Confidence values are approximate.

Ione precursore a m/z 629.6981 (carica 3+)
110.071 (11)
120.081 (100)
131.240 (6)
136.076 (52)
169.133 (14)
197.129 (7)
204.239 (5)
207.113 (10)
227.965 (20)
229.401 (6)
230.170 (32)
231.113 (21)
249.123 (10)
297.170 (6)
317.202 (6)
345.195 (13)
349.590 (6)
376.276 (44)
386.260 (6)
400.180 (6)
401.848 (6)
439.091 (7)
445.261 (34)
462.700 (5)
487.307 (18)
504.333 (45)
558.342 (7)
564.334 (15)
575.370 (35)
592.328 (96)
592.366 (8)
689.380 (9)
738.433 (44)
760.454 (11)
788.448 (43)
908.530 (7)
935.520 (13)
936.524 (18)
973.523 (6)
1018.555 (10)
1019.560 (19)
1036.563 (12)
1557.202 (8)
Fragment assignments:
mz,ion
120.081,immonium F
136.076,immonium Y
169.133,internal-PV-CO
197.129,internal-PV
230.170,intact tag
231.113,internal-FT-H2O
249.123,internal-FT
317.202,b1
376.276,y1
445.261,b2
487.307,y2-NH3
504.333,y2
558.342,y3-NH3
564.334,a3
575.370,y3
592.328,b3
689.380,b4
738.433,y4
760.454,a5
788.448,b5
935.520,b6
1018.555,b7-H2O
1036.563,b7
Proposed sequence: [TMT6plex]-SQFPVFTIYAQK[TMT6plex] (firm, 99%)
Modifications: a TMT 6/10/11-plex tag on the N-terminus and a TMT 6/10/11-plex tag on K12
Molecular formula: C85[13C]8H141N17[15N]2O22
Calculated mass: 1886.0708 Da
Precursor error: +0.9 ppm
Share of listed intensity explained: 79%
Backbone bonds with an ion: 11 of 11

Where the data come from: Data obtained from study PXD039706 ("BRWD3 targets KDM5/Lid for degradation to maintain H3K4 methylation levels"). The sample analysed here came from Drosophila melanogaster. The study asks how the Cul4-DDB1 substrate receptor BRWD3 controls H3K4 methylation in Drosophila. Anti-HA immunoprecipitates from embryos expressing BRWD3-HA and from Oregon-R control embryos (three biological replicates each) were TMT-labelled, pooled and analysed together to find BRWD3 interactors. Recorded for this sample: material: embryos; time: 18-24 h after egg laying; extract: anti-HA immunoprecipitation; mixed conditions: BRWD3-HA IP and Oregon-R control IP, 3 replicates each. The proteins had been digested by trypsin. The instrument was Orbitrap Fusion, and the fragmentation method was HCD.